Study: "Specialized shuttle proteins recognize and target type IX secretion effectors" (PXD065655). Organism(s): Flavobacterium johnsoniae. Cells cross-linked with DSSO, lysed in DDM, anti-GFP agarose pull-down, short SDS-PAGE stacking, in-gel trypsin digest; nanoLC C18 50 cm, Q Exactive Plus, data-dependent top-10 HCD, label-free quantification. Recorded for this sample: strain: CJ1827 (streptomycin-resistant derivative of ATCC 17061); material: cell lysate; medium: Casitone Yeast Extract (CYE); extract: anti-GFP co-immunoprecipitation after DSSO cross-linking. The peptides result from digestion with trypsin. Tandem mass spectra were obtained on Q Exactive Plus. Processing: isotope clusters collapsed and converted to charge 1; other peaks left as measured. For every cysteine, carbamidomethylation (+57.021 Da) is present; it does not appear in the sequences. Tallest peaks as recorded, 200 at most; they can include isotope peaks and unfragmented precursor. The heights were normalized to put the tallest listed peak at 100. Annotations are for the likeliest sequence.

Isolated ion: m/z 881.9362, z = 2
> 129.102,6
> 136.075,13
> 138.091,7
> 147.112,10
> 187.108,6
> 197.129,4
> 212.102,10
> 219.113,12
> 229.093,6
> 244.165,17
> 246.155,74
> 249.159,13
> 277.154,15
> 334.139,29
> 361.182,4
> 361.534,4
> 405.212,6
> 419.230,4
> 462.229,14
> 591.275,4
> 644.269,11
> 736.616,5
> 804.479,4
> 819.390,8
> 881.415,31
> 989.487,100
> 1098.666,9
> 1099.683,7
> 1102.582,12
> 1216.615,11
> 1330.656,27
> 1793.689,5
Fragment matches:
ion	m/z
b2	219.113
NN internal	229.093
y2	246.155
b3	334.139
y3	361.182
y4	462.229
y5	591.275
b6-NH3	644.269
y7	819.390
y9	989.487
y10	1102.582
y11	1216.615
y12	1330.656
Proposed peptides:
1) FADVNNIGLEVETN[Deamidated]AR: high
Mods: deamidation on N14 | Calculated monoisotopic mass: 1761.8533 Da | Precursor error: +2.6 ppm | Bond coverage: 11 of 15 | Precursor neutral mass: 1761.858 Da | Residues whose order the peaks leave open: F1-A2, G8-L9, E10-V11, A15-R16